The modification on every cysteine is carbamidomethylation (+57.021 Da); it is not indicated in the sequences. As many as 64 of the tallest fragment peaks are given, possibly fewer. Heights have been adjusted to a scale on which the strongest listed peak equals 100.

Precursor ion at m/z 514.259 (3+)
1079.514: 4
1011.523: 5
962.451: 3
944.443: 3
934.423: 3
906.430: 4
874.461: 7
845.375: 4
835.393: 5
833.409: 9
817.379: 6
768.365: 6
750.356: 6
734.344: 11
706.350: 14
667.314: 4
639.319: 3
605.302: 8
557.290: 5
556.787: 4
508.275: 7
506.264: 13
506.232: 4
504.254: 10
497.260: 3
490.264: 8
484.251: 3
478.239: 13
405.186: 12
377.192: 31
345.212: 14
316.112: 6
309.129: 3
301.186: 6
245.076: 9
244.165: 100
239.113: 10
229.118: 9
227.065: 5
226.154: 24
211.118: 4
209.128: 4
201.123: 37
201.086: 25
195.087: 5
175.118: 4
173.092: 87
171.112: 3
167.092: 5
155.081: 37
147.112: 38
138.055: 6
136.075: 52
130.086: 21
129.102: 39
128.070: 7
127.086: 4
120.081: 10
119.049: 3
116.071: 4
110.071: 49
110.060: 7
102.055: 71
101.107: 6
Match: AEDITHN(-17.03)GIVYTPK - 0.70; or other - 0.30
Fragment annotation:
147.112,y1 +K
244.165,y2 +P
345.212,y3 +T
508.275,y4 +Y
874.461,y8
1011.523,y9 +H
506.264,y9++
556.787,y10++ +T
201.086,b2 +AE
316.112,b3 +D
934.423,b9
129.102,y1-H2O
130.086,y1-NH3
226.154,y2-H2O
490.264,y4-H2O
497.260,y9-H2O++
173.092,a2
906.430,a9
171.112,internal-GI
201.123,internal-DI-CO
211.118,internal-TH-CO
227.065,internal-ED-H2O
229.118,internal-DI
239.113,internal-TH
245.076,internal-ED
405.186,internal-HN(-17.03)GI
101.107,K immonium
102.055,E immonium
110.071,H immonium
136.075,Y immonium
557.290,y10++ isotope

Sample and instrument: Taxonomy: Rattus norvegicus. Peptides were generated by digestion with trypsin.